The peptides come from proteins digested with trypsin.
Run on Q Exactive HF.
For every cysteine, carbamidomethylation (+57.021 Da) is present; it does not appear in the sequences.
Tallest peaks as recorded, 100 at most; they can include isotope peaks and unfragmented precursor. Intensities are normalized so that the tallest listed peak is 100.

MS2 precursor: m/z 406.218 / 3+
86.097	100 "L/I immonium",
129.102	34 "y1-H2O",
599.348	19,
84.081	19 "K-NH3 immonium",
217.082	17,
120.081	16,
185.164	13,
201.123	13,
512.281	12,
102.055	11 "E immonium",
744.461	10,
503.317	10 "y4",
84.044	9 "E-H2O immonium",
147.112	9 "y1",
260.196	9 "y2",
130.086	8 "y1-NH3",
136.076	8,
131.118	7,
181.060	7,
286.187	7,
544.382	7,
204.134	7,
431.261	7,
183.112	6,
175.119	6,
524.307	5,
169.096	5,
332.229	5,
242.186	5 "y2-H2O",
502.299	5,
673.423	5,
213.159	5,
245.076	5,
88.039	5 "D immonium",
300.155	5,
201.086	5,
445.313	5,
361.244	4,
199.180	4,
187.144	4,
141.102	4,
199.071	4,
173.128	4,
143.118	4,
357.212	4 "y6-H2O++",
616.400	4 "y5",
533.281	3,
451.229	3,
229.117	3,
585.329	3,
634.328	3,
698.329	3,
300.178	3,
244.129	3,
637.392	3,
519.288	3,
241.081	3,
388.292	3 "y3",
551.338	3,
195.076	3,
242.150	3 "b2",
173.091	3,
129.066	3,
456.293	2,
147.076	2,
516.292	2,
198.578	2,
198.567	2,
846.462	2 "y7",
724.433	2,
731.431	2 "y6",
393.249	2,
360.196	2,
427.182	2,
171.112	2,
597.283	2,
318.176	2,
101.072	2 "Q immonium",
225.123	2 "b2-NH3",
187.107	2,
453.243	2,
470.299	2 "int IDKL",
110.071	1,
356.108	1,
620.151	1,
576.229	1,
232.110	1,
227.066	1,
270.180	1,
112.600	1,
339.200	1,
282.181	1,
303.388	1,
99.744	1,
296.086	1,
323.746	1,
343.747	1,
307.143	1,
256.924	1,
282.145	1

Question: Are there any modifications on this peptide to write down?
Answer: Modifications to report: none.

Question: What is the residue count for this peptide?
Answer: Number of residues: 10.

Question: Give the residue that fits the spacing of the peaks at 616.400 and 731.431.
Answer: The match is aspartate (D): gap 115.031, residue mass 115.027.

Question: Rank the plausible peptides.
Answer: LQEDDIDKLK - confident
Probably co-isolated: VIPALNGK, charge 2, m/z 406.25; its peaks: 204.134 (y2), 213.159 (b2), 318.176 (y3), 431.261 (y4), 502.299 (y5), 599.348 (y6)